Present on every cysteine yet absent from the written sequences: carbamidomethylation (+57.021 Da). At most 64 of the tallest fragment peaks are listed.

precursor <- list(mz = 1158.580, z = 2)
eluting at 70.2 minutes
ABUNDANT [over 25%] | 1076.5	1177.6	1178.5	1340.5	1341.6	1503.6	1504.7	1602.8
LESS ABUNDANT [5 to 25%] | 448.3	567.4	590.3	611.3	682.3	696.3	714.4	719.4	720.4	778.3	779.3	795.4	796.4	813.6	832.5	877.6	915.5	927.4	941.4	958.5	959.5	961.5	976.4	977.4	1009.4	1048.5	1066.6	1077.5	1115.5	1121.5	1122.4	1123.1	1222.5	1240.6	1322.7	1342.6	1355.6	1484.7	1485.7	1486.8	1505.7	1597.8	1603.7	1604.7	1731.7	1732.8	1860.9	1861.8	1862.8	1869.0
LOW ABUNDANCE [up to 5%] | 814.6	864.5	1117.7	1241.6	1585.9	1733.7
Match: LATGLEEVYYTDEIEAALTSK
Estimated confidence: high
Chemical formula: C103H162N22O38
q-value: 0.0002
Protein match: Xaa-Pro dipeptidase (TCDM_03358, V5B3T7)
Protein positions: 120-140
Neutral mass: 2315.145 Da
Residues the ladder does not order: L1-A2, T3-L5, L18-K21
Ion assignments:
y(4) 448.3
b(6)-H2O 567.4
y(6) 590.3
b(7)-H2O 696.3
b(7) 714.4
y(7) 719.4
b(8)-H2O 795.4
b(8)-H2O 13C 796.4
b(8) 813.6
b(8) 13C 814.6
y(8) 832.5
b(9)-H2O 958.5
b(9)-H2O 13C 959.5
y(9) 961.5
b(9) 976.4
b(9) 13C 977.4
y(19) 2+ 1066.6
y(10) 1076.5
y(10) 13C 1077.5
b(10)-H2O 1121.5
b(10)-H2O 13C 1122.4
y(11) 1177.6
y(11) 13C 1178.5
b(11)-H2O 1222.5
b(11) 1240.6
b(11) 13C 1241.6
y(12)-H2O 1322.7
y(12) 1340.5
y(12) 13C 1341.6
b(12) 1355.6
b(13) 1484.7
y(13)-H2O 1485.7
y(13)-H2O 13C 1486.8
y(13) 1503.6
y(13) 13C 1504.7
y(14)-NH3 1585.9
b(14) 1597.8
y(14) 1602.8
y(14) 13C 1603.7
y(15) 1731.7
y(15) 13C 1732.8
y(16) 1860.9
y(16) 13C 1861.8

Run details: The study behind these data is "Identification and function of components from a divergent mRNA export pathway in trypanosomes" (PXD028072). The sample under study is from Trypanosoma cruzi Dm28c. The sample: strain: Dm28c; genotype: wild type. Protease used: trypsin. The measurements were made on LTQ Orbitrap XL ETD. Expect fragment mass errors of up to 0.5 m/z.